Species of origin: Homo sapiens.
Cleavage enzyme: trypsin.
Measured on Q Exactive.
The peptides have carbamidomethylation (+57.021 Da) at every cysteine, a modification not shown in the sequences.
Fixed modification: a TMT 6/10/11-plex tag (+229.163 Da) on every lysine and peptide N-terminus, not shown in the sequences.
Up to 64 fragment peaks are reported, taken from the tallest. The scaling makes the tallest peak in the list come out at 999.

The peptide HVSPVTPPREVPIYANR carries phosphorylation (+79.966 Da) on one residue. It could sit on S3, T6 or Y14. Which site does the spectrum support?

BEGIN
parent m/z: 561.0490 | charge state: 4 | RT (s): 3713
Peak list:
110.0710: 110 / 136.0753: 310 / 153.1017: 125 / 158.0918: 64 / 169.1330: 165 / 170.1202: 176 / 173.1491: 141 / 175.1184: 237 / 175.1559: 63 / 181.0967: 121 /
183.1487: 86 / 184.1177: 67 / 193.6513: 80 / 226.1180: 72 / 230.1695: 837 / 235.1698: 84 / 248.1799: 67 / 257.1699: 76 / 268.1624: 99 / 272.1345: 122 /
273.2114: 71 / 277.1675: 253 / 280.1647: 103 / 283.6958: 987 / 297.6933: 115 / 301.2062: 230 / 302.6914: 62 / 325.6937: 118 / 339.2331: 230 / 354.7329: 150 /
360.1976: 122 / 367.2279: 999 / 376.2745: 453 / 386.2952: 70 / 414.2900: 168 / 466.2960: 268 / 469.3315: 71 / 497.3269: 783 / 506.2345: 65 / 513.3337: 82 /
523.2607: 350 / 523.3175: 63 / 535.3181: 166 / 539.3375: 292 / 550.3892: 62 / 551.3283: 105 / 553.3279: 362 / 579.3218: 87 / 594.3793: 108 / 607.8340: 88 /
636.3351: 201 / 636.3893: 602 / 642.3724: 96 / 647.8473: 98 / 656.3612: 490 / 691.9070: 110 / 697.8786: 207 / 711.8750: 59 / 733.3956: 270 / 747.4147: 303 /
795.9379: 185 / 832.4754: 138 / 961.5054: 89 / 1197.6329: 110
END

The residue carrying it is T6: HVSPVT[Phospho]PPREVPIYANR. There is a fit between b3^2 at 277.1675, b4^2 at 325.6937 and b3 at 553.3279 and T6, and none between b3^2 at 277.1675, b4^2 at 325.6937 and b3 at 553.3279 and S3. Agreement with y4 at 523.2607, y6 at 733.3956 and y8 at 961.5054 is found for T6 but not for Y14.

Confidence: 99%
Explained peaks: immonium H = 110.0710; immonium Y = 136.0753; y1-NH3 = 158.0918; y1 = 175.1184; b1^2 = 184.1177; tag ion = 230.1695; b3-H2O^2 = 268.1624; y2-NH3 = 272.1345; b3^2 = 277.1675; b4^2 = 325.6937; a1 = 339.2331; y3 = 360.1976; b1 = 367.2279; b2 = 466.2960; y4-NH3 = 506.2345; y4 = 523.2607; b3-H2O = 535.3181; b3 = 553.3279; internal-PPREV = 579.3218; y10^2 = 607.8340; y11-NH3^2 = 647.8473; y11^2 = 656.3612; y12-H3PO4^2 = 697.8786; y6 = 733.3956; y13-H3PO4^2 = 747.4147; y14-H3PO4^2 = 795.9379; y8 = 961.5054; y10-NH3 = 1197.6329